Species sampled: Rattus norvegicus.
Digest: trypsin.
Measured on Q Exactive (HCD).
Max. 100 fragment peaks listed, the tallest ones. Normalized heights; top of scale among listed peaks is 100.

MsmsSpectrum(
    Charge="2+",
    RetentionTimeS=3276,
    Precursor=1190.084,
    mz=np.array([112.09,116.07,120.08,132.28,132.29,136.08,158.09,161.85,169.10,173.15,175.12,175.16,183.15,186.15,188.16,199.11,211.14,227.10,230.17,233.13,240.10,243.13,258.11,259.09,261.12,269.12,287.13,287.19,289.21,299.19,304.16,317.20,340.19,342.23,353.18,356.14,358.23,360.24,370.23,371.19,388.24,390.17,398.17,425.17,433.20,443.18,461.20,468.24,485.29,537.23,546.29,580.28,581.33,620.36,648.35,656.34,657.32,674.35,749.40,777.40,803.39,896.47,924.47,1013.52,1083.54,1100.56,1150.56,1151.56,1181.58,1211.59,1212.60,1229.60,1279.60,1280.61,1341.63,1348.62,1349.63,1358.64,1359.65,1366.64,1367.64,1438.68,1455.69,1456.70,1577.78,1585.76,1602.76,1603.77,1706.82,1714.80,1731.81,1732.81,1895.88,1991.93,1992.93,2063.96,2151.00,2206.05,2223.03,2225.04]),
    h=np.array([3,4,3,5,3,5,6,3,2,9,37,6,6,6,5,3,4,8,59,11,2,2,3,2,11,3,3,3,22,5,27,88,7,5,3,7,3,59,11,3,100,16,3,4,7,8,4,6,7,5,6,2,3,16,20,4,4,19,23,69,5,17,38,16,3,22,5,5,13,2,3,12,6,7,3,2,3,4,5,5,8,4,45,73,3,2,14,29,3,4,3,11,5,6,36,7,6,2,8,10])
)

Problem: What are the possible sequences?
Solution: [TMT6plex]-SAPYEFPEESPIEQLEER (near certain, 99%)

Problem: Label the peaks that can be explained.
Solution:
  112.09 imm R-NH3
  120.08 imm F
  136.08 imm Y
  158.09 y1-NH3
  169.10 internal-AP
  175.12 y1
  183.15 internal-PI-CO
  199.11 internal-PE-CO
  211.14 internal-PI
  227.10 internal-PE
  230.17 tag ion
  233.13 internal-PY-CO
  240.10 internal-EQ-H2O
  243.13 internal-IE
  258.11 internal-EQ
  259.09 internal-EE
  261.12 internal-PY
  287.13 y2-NH3
  289.21 a1
  304.16 y2
  317.20 b1
  340.19 internal-PIE
  353.18 internal-IEQ-H2O
  356.14 internal-PEE
  360.24 a2
  370.23 b2-H2O
  371.19 internal-IEQ
  388.24 b2
  390.17 internal-PYE
  433.20 y3
  443.18 internal-PEES
  461.20 internal-APYE
  468.24 internal-PIEQ
  485.29 b3
  537.23 internal-PYEF
  546.29 y4
  581.33 internal-PIEQL
  620.36 a4
  648.35 b4
  656.34 y5-H2O
  657.32 y5-NH3
  674.35 y5
  749.40 a5
  777.40 b5
  803.39 y6
  896.47 a6
  924.47 b6
  1013.52 y8
  1083.54 y9-NH3
  1100.56 y9
  1150.56 b8
  1151.56 b8 isotope
  1181.58 parent-NH3++
  1211.59 y10-H2O
  1212.60 y10-H2O isotope
  1229.60 y10
  1279.60 b9
  1280.61 b9 isotope
  1348.62 b10-H2O
  1349.63 b10-H2O isotope
  1358.64 y11
  1359.65 y11 isotope
  1366.64 b10
  1367.64 b10 isotope
  1438.68 y12-NH3
  1455.69 y12
  1456.70 y12 isotope
  1602.76 y13
  1731.81 y14
  1991.93 y16